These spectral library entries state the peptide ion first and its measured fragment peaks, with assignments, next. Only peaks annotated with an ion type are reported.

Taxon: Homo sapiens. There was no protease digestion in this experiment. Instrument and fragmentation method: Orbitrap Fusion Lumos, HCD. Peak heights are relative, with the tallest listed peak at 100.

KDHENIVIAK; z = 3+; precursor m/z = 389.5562
(110.071 30) immonium H
(129.102 99) y1-H2O
(130.086 49) y1-NH3
(147.113 56) y1
(185.165 22) internal IV-CO
(200.139 24) y2-H2O
(201.123 9) y2-NH3
(213.160 18) internal IV
(218.150 100) y2
(228.134 9) internal NI
(247.105 10) b4-NH3^2
(253.093 18) internal DH
(304.127 39) b5-NH3^2
(312.640 16) b5^2
(331.234 56) y3
(360.669 9) b6-NH3^2
(364.162 12) b3-NH3
(369.182 11) b6^2
(381.188 13) b3
(418.716 7) b7^2
(430.302 41) y4
(493.203 7) b4-NH3
(496.178 9) internal DHEN
(607.247 50) b5-NH3
(624.274 25) b5
(720.332 31) b6-NH3
(737.358 24) b6
(819.401 11) b7-NH3
(836.428 12) b7
Probability: 0.99